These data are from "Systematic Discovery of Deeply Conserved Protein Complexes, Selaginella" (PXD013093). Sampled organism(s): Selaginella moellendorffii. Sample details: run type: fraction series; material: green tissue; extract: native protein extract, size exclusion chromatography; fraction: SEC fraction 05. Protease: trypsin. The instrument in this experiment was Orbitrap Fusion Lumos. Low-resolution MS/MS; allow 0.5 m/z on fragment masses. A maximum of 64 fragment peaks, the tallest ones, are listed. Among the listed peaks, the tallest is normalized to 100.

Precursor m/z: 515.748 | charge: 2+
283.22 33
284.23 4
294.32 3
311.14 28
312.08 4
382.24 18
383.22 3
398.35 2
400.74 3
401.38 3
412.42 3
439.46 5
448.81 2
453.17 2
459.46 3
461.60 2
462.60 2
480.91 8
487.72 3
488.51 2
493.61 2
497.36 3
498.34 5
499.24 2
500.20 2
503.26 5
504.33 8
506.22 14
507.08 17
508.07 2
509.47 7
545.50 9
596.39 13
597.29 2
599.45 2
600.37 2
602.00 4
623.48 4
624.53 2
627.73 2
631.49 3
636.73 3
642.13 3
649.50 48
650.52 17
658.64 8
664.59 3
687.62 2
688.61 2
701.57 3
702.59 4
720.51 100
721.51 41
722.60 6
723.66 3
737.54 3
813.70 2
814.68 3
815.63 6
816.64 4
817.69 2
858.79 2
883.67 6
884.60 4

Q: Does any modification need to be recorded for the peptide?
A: No reportable modification.

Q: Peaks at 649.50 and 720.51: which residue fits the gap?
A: Observed difference: 71.01. Matching residue: alanine (A). Residue mass: 71.04.

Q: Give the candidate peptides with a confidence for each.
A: FYAPEEFK
Est. probability: 95%

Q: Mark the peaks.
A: 283.22 -> a2 | 294.32 -> y2 | 311.14 -> b2 | 382.24 -> b3 | 383.22 -> b3 iso1 | 507.08 -> parent-H2O^2 | 631.49 -> y5-H2O | 649.50 -> y5 | 650.52 -> y5 iso1 | 702.59 -> y6-H2O | 720.51 -> y6 | 721.51 -> y6 iso1 | 737.54 -> b6 | 883.67 -> y7

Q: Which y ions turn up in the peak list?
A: y2, y5, y6 and y7.

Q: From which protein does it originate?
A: Large ribosomal subunit protein uL10c (SELMODRAFT_117387, D8SHN8), residues 129 to 136 (other genes whose proteins hold it: 1).